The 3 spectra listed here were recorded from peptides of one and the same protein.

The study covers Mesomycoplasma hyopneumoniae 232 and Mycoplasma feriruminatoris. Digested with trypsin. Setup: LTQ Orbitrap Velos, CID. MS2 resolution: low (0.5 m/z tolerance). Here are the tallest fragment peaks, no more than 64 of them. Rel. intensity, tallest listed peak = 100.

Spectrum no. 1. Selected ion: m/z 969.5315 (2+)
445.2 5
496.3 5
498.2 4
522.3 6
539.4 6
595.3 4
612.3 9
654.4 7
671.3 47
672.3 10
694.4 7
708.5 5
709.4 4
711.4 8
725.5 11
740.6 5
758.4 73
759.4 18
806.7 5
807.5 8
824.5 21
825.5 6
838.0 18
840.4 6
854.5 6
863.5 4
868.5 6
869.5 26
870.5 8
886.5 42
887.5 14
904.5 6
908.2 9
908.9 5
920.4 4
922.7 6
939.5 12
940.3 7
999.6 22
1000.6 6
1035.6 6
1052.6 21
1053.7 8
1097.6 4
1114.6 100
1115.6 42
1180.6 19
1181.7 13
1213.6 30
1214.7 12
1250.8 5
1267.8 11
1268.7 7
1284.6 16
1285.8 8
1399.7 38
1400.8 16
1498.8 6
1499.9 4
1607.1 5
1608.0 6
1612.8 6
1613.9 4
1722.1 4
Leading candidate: IVINVDAVDIQSPELNAK (confidence 0.99)
What each peak is: 445.2: y4, 522.3: b5-NH3, 539.4: b5, 671.3: y6, 672.3: y6 iso1, 708.5: b7-NH3, 725.5: b7, 758.4: y7, 759.4: y7 iso1, 807.5: b8-NH3, 824.5: b8, 825.5: b8 iso1, 854.5: y16-H2O++, 863.5: y16++, 868.5: y8-H2O, 869.5: y8-NH3, 870.5: y8-NH3 iso1, 886.5: y8, 887.5: y8 iso1, 939.5: b9, 940.3: b9 iso1, 999.6: y9, 1000.6: y9 iso1, 1035.6: b10-NH3, 1052.6: b10, 1053.7: b10 iso1, 1097.6: y10-NH3, 1114.6: y10, 1115.6: y10 iso1, 1180.6: b11, 1181.7: b11 iso1, 1213.6: y11, 1214.7: y11 iso1, 1250.8: b12-NH3, 1267.8: b12, 1268.7: b12 iso1, 1284.6: y12, 1285.8: y12 iso1, 1399.7: y13, 1400.8: y13 iso1, 1498.8: y14, 1499.9: y14 iso1, 1612.8: y15, 1613.9: y15 iso1

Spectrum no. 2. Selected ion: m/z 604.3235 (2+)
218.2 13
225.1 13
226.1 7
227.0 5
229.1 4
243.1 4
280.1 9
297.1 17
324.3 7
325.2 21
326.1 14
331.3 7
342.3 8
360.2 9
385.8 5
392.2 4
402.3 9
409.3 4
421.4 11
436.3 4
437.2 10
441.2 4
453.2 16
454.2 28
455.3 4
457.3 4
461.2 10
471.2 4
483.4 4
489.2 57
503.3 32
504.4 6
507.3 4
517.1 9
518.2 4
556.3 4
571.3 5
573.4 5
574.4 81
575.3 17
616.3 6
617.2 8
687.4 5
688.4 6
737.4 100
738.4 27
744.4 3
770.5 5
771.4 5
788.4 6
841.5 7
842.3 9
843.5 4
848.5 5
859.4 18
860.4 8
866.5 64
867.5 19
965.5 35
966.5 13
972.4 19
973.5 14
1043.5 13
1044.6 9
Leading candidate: QNVEYATAIAK (confidence 0.90)
What each peak is: 218.2: y2, 225.1: b2-H2O, 243.1: b2, 324.3: b3-H2O, 325.2: b3-NH3, 331.3: y3, 342.3: b3, 360.2: y7-H2O++, 402.3: y4, 453.2: b4-H2O, 454.2: b4-NH3, 455.3: b4-NH3 iso1, 471.2: b4, 483.4: y9++, 503.3: y5, 504.4: y5 iso1, 556.3: y6-H2O, 574.4: y6, 575.3: y6 iso1, 616.3: b5-H2O, 617.2: b5-NH3, 687.4: b6-H2O, 688.4: b6-NH3, 737.4: y7, 738.4: y7 iso1, 788.4: b7-H2O, 848.5: y8-H2O, 859.4: b8-H2O, 866.5: y8, 867.5: y8 iso1, 965.5: y9, 966.5: y9 iso1, 972.4: b9-H2O, 973.5: b9-H2O iso1, 1043.5: b10-H2O

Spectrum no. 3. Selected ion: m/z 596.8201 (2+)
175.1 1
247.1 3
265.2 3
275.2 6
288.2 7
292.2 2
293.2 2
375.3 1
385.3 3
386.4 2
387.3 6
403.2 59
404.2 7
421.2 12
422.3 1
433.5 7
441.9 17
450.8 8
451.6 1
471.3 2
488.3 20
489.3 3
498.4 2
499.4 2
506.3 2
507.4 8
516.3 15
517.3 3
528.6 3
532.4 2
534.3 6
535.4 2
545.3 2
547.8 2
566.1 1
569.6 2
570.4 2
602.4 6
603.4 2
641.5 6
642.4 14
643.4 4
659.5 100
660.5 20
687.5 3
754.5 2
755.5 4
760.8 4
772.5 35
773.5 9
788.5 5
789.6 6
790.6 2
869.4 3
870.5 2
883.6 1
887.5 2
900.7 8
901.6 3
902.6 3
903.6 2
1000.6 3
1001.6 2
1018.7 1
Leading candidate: EYQIGNTVIR (confidence 0.99)
What each peak is: 175.1: y1, 265.2: a2, 275.2: b2-H2O, 288.2: y2, 387.3: y3, 403.2: b3-H2O, 421.2: b3, 422.3: b3 iso1, 441.9: y8-H2O++, 450.8: y8++, 471.3: y4-NH3, 488.3: y4, 489.3: y4 iso1, 516.3: b4-H2O, 534.3: b4, 535.4: b4 iso1, 602.4: y5, 603.4: y5 iso1, 641.5: y6-H2O, 642.4: y6-NH3, 643.4: y6-NH3 iso1, 659.5: y6, 660.5: y6 iso1, 687.5: b6-H2O, 755.5: y7-NH3, 772.5: y7, 773.5: y7 iso1, 788.5: b7-H2O, 900.7: y8, 901.6: y8 iso1, 1000.6: b9-H2O

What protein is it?
Small ribosomal subunit protein uS3 (rpsC, Q601K8, Mesomycoplasma hyopneumoniae).

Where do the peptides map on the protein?
EYQIGNTVIR (49-58), IVINVDAVDIQSPELNAK (101-118), QNVEYATAIAK (184-194).

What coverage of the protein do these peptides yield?
Coverage by residue: 39 of 227 (17%).